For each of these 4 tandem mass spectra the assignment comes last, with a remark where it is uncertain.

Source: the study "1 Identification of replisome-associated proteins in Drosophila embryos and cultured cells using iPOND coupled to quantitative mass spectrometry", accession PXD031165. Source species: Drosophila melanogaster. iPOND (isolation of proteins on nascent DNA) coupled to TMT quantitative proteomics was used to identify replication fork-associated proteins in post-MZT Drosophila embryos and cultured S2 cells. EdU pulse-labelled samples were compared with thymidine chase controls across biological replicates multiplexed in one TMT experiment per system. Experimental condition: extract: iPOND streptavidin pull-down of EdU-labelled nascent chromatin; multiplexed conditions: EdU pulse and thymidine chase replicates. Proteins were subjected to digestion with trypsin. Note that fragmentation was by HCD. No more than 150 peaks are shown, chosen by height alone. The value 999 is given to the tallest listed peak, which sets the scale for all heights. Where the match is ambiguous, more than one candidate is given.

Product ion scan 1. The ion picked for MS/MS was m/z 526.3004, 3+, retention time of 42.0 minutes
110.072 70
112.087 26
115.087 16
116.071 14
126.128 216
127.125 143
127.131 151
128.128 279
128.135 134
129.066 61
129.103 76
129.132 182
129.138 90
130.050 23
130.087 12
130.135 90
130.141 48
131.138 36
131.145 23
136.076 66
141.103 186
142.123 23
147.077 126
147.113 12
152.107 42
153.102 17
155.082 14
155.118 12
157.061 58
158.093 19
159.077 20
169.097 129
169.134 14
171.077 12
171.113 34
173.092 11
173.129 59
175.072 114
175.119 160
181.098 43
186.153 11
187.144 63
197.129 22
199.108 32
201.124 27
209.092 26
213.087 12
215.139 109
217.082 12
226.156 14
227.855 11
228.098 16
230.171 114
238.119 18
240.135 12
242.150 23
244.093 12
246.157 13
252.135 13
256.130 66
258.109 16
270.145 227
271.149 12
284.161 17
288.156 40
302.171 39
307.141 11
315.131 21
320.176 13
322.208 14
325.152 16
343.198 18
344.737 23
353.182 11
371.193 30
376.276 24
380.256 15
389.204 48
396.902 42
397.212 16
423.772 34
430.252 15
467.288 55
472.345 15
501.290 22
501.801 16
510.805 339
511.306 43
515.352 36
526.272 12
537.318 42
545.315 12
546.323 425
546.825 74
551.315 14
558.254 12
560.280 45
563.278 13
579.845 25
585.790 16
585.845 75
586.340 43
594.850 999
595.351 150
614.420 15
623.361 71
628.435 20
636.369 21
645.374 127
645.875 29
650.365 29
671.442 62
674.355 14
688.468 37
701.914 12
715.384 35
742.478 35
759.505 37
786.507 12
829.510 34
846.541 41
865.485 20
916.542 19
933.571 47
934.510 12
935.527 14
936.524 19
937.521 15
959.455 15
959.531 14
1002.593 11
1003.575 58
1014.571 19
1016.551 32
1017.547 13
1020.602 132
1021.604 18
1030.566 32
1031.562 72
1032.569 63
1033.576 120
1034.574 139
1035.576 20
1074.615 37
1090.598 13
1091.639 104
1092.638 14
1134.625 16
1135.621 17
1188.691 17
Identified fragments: 175.119 -> y1; 688.468 -> y4; 344.737 -> y4 2+; 759.505 -> y5; 380.256 -> y5 2+; 846.541 -> y6; 423.772 -> y6 2+; 933.571 -> y7; 467.288 -> y7 2+; 1020.602 -> y8; 510.805 -> y8 2+; 1091.639 -> y9; 546.323 -> y9 2+; 1188.691 -> y10; 594.850 -> y10 2+; 645.374 -> y11 2+; 701.914 -> y12 2+; 175.072 -> b2; 288.156 -> b3; 389.204 -> b4; 158.093 -> y1-NH3; 515.352 -> y2-NH3; 614.420 -> y3-NH3; 671.442 -> y4-NH3; 742.478 -> y5-NH3; 829.510 -> y6-NH3; 916.542 -> y7-NH3; 1002.593 -> y8-H2O; 1003.575 -> y8-NH3; 501.801 -> y8-H2O 2+; 1074.615 -> y9-NH3; 537.318 -> y9-H2O 2+; 585.845 -> y10-H2O 2+; 636.369 -> y11-H2O 2+; 157.061 -> b2-H2O; 270.145 -> b3-H2O; 371.193 -> b4-H2O; 147.077 -> a2; 129.066 -> int AG; 141.103 -> int PA-CO; 159.077 -> int AS; 169.097 -> int PA; 171.113 -> int TP-CO; 173.129 -> int SL-CO; 181.098 -> int TP-H2O; 187.144 -> int LT-CO; 197.129 -> int LT-H2O; 199.108 -> int TP; 201.124 -> int SL; 215.139 -> int LT; 238.119 -> int PAS-H2O; 256.130 -> int PAS; 284.161 -> int SLT-H2O; 302.171 -> int SLT; 112.087 -> imm(R-NH3); 230.171 -> tag ion; 126.128 -> reporter; 127.125 -> reporter; 127.131 -> reporter; 128.128 -> reporter; 128.135 -> reporter; 129.132 -> reporter; 129.138 -> reporter; 130.135 -> reporter; 130.141 -> reporter; 131.138 -> reporter; 131.145 -> reporter; 271.149 -> b3-H2O iso1; 511.306 -> y8 2+ iso1; 546.825 -> y9 2+ iso1; 595.351 -> y10 2+ iso1; 645.875 -> y11 2+ iso1; 1021.604 -> y8 iso1; 1092.638 -> y9 iso1
Sequences that fit:
#1 SSLTPASSSAGVK(tmt)R, very high
PTMs: a TMT 6/10/11-plex tag on K13
Bonds covered: 10 of 13
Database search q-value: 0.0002

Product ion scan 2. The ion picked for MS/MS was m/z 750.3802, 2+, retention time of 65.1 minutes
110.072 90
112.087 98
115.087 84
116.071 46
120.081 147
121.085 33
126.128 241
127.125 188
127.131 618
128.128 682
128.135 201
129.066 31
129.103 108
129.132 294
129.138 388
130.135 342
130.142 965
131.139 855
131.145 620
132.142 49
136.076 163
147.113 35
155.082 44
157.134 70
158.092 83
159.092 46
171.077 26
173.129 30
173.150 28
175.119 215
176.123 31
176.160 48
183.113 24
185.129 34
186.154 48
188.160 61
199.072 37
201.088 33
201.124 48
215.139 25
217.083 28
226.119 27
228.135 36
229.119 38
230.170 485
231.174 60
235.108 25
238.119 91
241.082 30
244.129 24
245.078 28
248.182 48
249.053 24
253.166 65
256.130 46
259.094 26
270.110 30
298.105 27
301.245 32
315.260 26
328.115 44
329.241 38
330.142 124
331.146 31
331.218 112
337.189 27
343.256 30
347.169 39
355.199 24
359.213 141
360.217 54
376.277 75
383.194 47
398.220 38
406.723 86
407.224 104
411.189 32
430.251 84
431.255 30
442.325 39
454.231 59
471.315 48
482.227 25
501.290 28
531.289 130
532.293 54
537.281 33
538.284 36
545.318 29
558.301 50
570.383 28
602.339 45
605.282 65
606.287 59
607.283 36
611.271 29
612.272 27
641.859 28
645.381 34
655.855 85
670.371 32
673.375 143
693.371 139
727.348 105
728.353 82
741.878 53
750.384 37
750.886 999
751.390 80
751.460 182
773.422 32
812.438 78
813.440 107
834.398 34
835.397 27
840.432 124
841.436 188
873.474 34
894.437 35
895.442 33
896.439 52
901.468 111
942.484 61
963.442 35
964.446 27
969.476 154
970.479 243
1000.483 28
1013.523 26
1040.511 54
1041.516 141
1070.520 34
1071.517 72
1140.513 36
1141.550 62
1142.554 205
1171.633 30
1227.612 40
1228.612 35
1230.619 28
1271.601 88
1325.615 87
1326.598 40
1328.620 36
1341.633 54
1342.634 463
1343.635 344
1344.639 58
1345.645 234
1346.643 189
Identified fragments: 347.169 -> y3; 531.289 -> y5; 773.422 -> y7; 1070.520 -> y10; 1141.550 -> y11; 359.213 -> b1; 430.251 -> b2; 501.290 -> b3; 727.348 -> b5; 840.432 -> b6; 969.476 -> b7; 1040.511 -> b8; 330.142 -> y3-NH3; 331.218 -> a1; 812.438 -> a6; 750.384 -> prec 2+; 112.087 -> imm(R-NH3); 230.170 -> tag ion; 126.128 -> reporter; 127.125 -> reporter; 127.131 -> reporter; 128.128 -> reporter; 128.135 -> reporter; 129.132 -> reporter; 129.138 -> reporter; 130.135 -> reporter; 130.142 -> reporter; 131.139 -> reporter; 131.145 -> reporter; 132.142 -> reporter iso1; 231.174 -> tag ion iso1; 331.146 -> y3-NH3 iso1; 360.217 -> b1 iso1; 431.255 -> b2 iso1; 532.293 -> y5 iso1; 728.353 -> b5 iso1
Sequences that fit:
#1 (tmt)-EAAD(-h2o)ELEALRGD, moderate
#2 (tmt)-EAADE(-h2o)LEALRGD, very low
Same sequence; the site is what is uncertain.
Protein: NADH dehydrogenase [ubiquinone] 1 beta subcomplex subunit 5, mitochondrial (ND-SGDH, Q9VTU2)
Taxon: Drosophila melanogaster

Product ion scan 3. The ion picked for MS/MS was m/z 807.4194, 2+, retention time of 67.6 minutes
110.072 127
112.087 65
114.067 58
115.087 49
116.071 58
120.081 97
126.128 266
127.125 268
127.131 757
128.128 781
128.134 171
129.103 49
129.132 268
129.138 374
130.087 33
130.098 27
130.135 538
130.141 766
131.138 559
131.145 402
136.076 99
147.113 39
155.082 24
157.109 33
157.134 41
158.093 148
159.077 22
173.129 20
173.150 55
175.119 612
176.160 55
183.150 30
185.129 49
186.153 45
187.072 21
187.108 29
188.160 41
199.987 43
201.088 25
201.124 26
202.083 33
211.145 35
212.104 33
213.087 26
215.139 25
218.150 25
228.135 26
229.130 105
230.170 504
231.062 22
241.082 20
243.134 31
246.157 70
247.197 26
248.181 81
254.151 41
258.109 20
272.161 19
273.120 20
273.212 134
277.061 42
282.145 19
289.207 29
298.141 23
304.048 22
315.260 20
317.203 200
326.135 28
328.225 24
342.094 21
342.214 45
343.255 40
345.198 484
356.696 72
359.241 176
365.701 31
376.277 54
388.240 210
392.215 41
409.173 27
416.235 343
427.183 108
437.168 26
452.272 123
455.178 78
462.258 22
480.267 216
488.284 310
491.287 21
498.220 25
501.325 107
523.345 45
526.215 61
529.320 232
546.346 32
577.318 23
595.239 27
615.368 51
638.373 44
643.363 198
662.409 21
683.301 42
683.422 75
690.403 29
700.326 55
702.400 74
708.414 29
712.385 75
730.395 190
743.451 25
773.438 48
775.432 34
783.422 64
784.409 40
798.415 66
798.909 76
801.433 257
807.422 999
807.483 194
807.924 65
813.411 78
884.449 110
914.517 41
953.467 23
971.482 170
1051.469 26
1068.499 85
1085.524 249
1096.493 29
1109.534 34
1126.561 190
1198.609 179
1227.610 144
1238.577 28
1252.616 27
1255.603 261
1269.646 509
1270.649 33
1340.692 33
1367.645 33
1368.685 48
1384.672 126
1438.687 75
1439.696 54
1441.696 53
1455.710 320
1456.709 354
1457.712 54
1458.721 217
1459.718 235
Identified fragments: 175.119 -> y1; 246.157 -> y2; 359.241 -> y3; 488.284 -> y4; 700.326 -> y6; 813.411 -> y7; 884.449 -> y8; 971.482 -> y9; 1085.524 -> y10; 1198.609 -> y11; 1269.646 -> y12; 345.198 -> b1; 416.235 -> b2; 529.320 -> b3; 643.363 -> b4; 730.395 -> b5; 801.433 -> b6; 914.517 -> b7; 1126.561 -> b9; 1255.603 -> b10; 1368.685 -> b11; 157.109 -> y1-H2O; 158.093 -> y1-NH3; 229.130 -> y2-NH3; 342.214 -> y3-NH3; 683.301 -> y6-NH3; 953.467 -> y9-H2O; 1068.499 -> y10-NH3; 1252.616 -> y12-NH3; 712.385 -> b5-H2O; 783.422 -> b6-H2O; 784.409 -> b6-NH3; 1109.534 -> b9-NH3; 1238.577 -> b10-NH3; 317.203 -> a1; 388.240 -> a2; 501.325 -> a3; 615.368 -> a4; 702.400 -> a5; 773.438 -> a6; 1227.610 -> a10; 1340.692 -> a11; 798.415 -> prec-H2O 2+; 798.909 -> prec-NH3 2+; 807.422 -> prec 2+; 157.134 -> int AL-CO; 159.077 -> int SA; 185.129 -> int AL; 202.083 -> int NS; 215.139 -> int EL-CO; 228.135 -> int LN; 243.134 -> int EL; 254.151 -> int SAL-H2O; 272.161 -> int SAL; 273.120 -> int NSA; 282.145 -> int ALD(-h2o); 326.135 -> int LD(-h2o)D; 342.094 -> int D(-h2o)DE; 455.178 -> int LD(-h2o)DE; 112.087 -> imm(R-NH3); 230.170 -> tag ion; 126.128 -> reporter; 127.125 -> reporter; 127.131 -> reporter; 128.128 -> reporter; 128.134 -> reporter; 129.132 -> reporter; 129.138 -> reporter; 130.135 -> reporter; 130.141 -> reporter; 131.138 -> reporter; 131.145 -> reporter; 807.924 -> prec 2+ iso1; 1270.649 -> y12 iso1
Sequences that fit:
#1 (tmt)-DALNSALD(-h2o)DELAR, low
#2 (tmt)-DALNSALDD(-h2o)ELAR, low
Same sequence; the site is what is uncertain.
Protein: Pyruvate dehydrogenase E1 component subunit beta, mitochondrial (Pdhb, Q7K5K3)
Taxon: Drosophila melanogaster

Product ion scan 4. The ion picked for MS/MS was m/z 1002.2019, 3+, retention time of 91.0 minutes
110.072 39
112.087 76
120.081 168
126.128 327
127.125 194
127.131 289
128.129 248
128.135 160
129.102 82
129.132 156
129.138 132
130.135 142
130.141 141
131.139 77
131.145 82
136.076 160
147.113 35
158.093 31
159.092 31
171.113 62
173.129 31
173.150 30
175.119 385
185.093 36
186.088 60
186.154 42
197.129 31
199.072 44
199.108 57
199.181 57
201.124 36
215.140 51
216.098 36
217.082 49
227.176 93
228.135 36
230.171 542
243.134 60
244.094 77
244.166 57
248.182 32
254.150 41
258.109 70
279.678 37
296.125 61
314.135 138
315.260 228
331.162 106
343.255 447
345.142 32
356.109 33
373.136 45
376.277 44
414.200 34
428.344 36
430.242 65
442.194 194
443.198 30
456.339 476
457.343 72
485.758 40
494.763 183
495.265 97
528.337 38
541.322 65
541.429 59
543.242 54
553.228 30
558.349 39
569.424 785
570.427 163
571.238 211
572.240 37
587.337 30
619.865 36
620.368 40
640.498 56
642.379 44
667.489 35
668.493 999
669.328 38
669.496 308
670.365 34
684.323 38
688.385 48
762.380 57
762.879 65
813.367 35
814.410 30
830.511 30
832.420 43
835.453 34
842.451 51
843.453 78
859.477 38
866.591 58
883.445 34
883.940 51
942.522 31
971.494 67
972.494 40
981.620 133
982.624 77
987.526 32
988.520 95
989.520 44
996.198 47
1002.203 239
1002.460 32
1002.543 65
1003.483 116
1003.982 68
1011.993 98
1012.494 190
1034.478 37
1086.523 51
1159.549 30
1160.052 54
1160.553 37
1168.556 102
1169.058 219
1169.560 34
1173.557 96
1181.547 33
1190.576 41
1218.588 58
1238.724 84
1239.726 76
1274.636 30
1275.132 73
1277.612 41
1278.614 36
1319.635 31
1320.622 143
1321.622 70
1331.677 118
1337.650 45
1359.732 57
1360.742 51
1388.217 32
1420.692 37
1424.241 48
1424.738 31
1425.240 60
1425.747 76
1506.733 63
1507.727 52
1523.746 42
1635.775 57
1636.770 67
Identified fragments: 175.119 -> y1; 558.349 -> y4; 279.678 -> y4 2+; 859.477 -> y7; 430.242 -> y7 2+; 988.520 -> y8; 494.763 -> y8 2+; 1190.576 -> y10; 1337.650 -> y11; 669.328 -> y11 2+; 1523.746 -> y13; 762.380 -> y13 2+; 883.445 -> y15 2+; 1011.993 -> y17 2+; 1168.556 -> y20 2+; 1274.636 -> y22 2+; 343.255 -> b1; 456.339 -> b2; 569.424 -> b3; 668.493 -> b4; 866.591 -> b6; 981.620 -> b7; 1238.724 -> b9; 158.093 -> y1-NH3; 541.322 -> y4-NH3; 670.365 -> y5-NH3; 842.451 -> y7-NH3; 971.494 -> y8-NH3; 485.758 -> y8-H2O 2+; 1086.523 -> y9-NH3; 1173.557 -> y10-NH3; 1319.635 -> y11-H2O; 1320.622 -> y11-NH3; 1506.733 -> y13-NH3; 1635.775 -> y14-NH3; 1159.549 -> y20-H2O 2+; 1160.052 -> y20-NH3 2+; 315.260 -> a1; 428.344 -> a2; 541.429 -> a3; 640.498 -> a4; 996.198 -> prec-NH3 3+; 171.113 -> int PT-CO; 197.129 -> int VP; 199.072 -> int TD-H2O; 199.108 -> int PT; 199.181 -> int LL-CO; 215.140 -> int EI-CO; 216.098 -> int DQ-CO; 217.082 -> int TD; 227.176 -> int LL; 228.135 -> int NL; 243.134 -> int EI; 244.094 -> int DQ; 258.109 -> int QE; 296.125 -> int PTD-H2O; 314.135 -> int PTD; 345.142 -> int TDQ; 373.136 -> int DQE; 442.194 -> int PTDQ; 571.238 -> int PTDQE; 684.323 -> int PTDQEI; 112.087 -> imm(R-NH3); 120.081 -> imm(F); 230.171 -> tag ion; 126.128 -> reporter; 127.125 -> reporter; 127.131 -> reporter; 128.129 -> reporter; 128.135 -> reporter; 129.132 -> reporter; 129.138 -> reporter; 130.135 -> reporter; 130.141 -> reporter; 131.139 -> reporter; 131.145 -> reporter; 443.198 -> int PTDQ iso1; 457.343 -> b2 iso1; 495.265 -> y8 2+ iso1; 570.427 -> b3 iso1; 572.240 -> int PTDQE iso1; 669.496 -> b4 iso1; 762.879 -> y13 2+ iso1; 843.453 -> y7-NH3 iso1; 883.940 -> y15 2+ iso1; 972.494 -> y8-NH3 iso1; 982.624 -> b7 iso1; 989.520 -> y8 iso1; 1012.494 -> y17 2+ iso1; 1160.553 -> y20-NH3 2+ iso1; 1169.058 -> y20 2+ iso1; 1169.560 -> y20 2+ iso2; 1239.726 -> b9 iso1; 1275.132 -> y22 2+ iso1; 1321.622 -> y11-NH3 iso1; 1507.727 -> y13-NH3 iso1; 1636.770 -> y14-NH3 iso1
Sequences that fit:
#1 (tmt)-ILLVPTDQEIESVFSDETAENLRR as its M+1 isotope, very high
PTMs: a TMT 6/10/11-plex tag on the N-terminus
Bonds covered: 14 of 23
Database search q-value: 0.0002
Protein: Integrator complex subunit 3 (IntS3, Q7PLS8)
Taxon: Drosophila melanogaster